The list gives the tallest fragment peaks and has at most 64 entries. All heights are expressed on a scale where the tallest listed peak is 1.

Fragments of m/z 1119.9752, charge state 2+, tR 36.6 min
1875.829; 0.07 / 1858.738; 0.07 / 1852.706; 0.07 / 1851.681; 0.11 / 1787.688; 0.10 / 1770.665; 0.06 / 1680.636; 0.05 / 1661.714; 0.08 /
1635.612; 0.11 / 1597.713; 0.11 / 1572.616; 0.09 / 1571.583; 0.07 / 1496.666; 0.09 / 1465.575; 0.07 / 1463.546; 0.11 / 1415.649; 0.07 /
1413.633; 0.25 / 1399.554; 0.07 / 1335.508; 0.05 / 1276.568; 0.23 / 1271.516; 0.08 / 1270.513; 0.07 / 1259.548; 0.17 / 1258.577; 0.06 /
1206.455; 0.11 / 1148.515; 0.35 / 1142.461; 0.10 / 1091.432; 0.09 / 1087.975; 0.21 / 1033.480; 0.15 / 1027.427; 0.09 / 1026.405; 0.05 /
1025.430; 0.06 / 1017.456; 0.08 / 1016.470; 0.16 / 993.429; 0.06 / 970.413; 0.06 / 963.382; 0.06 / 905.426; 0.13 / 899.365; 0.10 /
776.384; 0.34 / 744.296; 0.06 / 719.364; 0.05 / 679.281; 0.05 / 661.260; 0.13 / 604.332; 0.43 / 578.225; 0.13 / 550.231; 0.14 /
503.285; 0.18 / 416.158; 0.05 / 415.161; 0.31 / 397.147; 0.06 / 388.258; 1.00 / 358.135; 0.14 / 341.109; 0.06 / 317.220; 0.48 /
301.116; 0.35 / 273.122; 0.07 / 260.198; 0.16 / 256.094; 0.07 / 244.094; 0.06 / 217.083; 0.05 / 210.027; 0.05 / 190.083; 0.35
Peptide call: [+57.0215]-DQGGYTM[+15.9949]HQDQEGDTDAGLK (medium); alternatively D[+57.0215]QGGYTM[+15.9949]HQDQEGDTDAGLK (very low)
Localization is not certain.
Identified fragments (top candidate): 217.083 -> DT internal, 244.094 -> QD internal, 260.198 -> y2, 273.122 -> a2, 301.116 -> b2, 317.220 -> y3, 341.109 -> b3-NH3, 358.135 -> b3, 388.258 -> y4, 397.147 -> b4-H2O, 415.161 -> b4, 503.285 -> y5, 550.231 -> a5, 578.225 -> b5, 604.332 -> y6, 661.260 -> b6-H2O, 679.281 -> b6, 719.364 -> y7, 776.384 -> y8, 899.365 -> b8-CH4SO, 905.426 -> y9, 1016.470 -> y10-NH3, 1025.430 -> y19-NH3^2, 1027.427 -> b9-CH4SO, 1033.480 -> y10, 1087.975 -> precursor-CH4SO^2, 1091.432 -> b9, 1142.461 -> b10-CH4SO, 1148.515 -> y11, 1206.455 -> b10, 1258.577 -> y12-H2O, 1259.548 -> y12-NH3, 1270.513 -> b11-CH4SO, 1271.516 -> b11-CH4SO 13C, 1276.568 -> y12, 1399.554 -> b12-CH4SO, 1413.633 -> y13, 1463.546 -> b12, 1496.666 -> y14-CH4SO, 1597.713 -> y15-CH4SO, 1635.612 -> b14, 1661.714 -> y15, 1787.688 -> b16-CH4SO, 1851.681 -> b16

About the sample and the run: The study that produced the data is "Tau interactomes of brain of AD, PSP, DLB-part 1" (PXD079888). Organism(s): Homo sapiens. Misfolded tau aggregates were immunoprecipitated from postmortem brain of patients with Alzheimer's disease, progressive supranuclear palsy and dementia with Lewy bodies to compare disease-specific tau interactomes. PBS-soluble and sarkosyl-soluble brain fractions were pulled down with the misfolded-tau antibody T18 and quantified by label-free LC-MS/MS, with each sample injected twice. The enzyme used for digestion was trypsin. The instrument in this experiment was Q Exactive; ions were fragmented by HCD.